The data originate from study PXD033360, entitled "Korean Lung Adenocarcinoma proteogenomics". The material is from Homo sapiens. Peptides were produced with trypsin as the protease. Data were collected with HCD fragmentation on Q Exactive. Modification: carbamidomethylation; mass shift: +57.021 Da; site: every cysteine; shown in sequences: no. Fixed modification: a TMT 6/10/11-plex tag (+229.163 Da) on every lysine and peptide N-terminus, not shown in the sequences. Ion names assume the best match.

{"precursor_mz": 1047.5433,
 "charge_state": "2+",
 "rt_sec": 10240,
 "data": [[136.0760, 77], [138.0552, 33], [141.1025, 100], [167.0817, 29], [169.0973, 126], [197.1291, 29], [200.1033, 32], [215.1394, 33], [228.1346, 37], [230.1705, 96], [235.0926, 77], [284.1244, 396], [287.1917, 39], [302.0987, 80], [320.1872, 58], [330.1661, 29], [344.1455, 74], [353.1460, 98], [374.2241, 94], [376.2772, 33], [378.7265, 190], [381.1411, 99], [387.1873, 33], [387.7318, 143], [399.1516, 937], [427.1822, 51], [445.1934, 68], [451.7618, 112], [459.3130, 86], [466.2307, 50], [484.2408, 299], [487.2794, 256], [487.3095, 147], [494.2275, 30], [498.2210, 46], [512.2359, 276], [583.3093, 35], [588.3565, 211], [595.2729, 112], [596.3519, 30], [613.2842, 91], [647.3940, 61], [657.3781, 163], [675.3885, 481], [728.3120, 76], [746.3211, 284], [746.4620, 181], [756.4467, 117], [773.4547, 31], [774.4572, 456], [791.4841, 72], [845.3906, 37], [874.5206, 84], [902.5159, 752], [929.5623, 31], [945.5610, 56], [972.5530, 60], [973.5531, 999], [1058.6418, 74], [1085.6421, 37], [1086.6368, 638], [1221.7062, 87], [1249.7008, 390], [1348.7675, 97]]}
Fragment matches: y(2) +TD 235.0926; y(7) 746.3211; y(8) +V 845.3906; b(1) +G 287.1917; b(2) +S 374.2241; b(3) +I 487.3095; b(4) +T 588.3565; b(5) +S 675.3885; b(6) +V 774.4572; b(7) +Q 902.5159; b(8) +A 973.5531; b(9) +I 1086.6368; b(10) +Y 1249.7008; b(11) +V 1348.7675; y(3)-H2O 330.1661; y(4)-H2O 445.1934; y(7)-H2O 728.3120; b(5)-H2O 657.3781; b(6)-H2O 756.4467; a(3) 459.3130; a(5) 647.3940; a(6) 746.4620; a(7) 874.5206; a(8) 945.5610; a(9) 1058.6418; a(10) 1221.7062; internal PA-CO 141.1025; internal PA 169.0973; internal VP 197.1291; internal QA 200.1033; internal IT 215.1394; internal VQ 228.1346; internal PAD 284.1244; internal ADD 302.0987; internal DDL 344.1455; internal PADD 399.1516; internal PADDL 512.2359; internal PADDLT 613.2842; imm. Y 136.0760; cleaved tag 230.1705
Match: GSITSVQAIYVPADDLTD, probability 99%
Chemical formula: C89[13C]4H149N20[15N]O33
Theoretical neutral mass: 2093.0731 Da
Precursor error: -0.5 ppm
Share of listed intensity explained: 81%
Bond coverage: 12 of 17
Specificity: one end was not made by the enzyme
Residues whose order the peaks leave open: P12-L16, T17-D18